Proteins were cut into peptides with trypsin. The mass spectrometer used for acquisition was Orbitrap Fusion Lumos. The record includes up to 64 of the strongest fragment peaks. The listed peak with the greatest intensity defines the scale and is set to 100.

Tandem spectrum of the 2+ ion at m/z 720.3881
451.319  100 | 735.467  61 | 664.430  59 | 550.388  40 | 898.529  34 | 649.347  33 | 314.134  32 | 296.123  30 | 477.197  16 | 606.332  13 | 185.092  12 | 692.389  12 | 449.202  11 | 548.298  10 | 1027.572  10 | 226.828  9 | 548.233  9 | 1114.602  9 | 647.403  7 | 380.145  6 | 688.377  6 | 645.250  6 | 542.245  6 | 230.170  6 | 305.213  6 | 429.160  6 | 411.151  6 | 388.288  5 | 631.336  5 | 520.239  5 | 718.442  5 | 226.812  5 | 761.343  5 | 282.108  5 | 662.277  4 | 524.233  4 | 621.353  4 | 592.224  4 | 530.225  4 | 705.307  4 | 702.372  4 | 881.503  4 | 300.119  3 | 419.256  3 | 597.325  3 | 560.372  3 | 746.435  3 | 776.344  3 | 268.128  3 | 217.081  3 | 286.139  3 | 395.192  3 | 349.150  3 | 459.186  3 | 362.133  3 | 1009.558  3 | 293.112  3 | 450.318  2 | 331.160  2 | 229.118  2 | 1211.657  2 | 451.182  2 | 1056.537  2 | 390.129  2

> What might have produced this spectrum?
LDPSEYANVK(+304.21), 0.99

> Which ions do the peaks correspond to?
{"185.092": "internal PS", "217.081": "internal SE", "229.118": "b_2", "282.108": "internal DPS-H2O", "293.112": "internal EY", "296.123": "internal PSE-H2O", "300.119": "internal DPS", "305.213": "intact tag", "314.134": "internal PSE", "349.150": "internal YAN", "362.133": "internal SEY-H2O", "380.145": "internal SEY", "395.192": "b_4-H2O", "429.160": "internal DPSE", "451.182": "internal SEYA", "451.319": "y_1", "477.197": "internal PSEY", "524.233": "b_5-H2O", "542.245": "b_5", "548.233": "internal PSEYA", "550.388": "y_2", "597.325": "y_8-H2O++", "606.332": "y_8++", "647.403": "y_3-NH3", "662.277": "internal PSEYAN", "664.430": "y_3", "705.307": "b_6", "718.442": "y_4-NH3", "735.467": "y_4", "776.344": "b_7", "881.503": "y_5-NH3", "898.529": "y_5", "1009.558": "y_6-H2O", "1027.572": "y_6", "1114.602": "y_7", "1211.657": "y_8"}

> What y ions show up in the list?
y1, y2, y3, y4, y5, y6, y7 and y8.

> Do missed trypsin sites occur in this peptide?
No site was missed.

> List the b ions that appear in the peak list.
b2, b5, b6 and b7.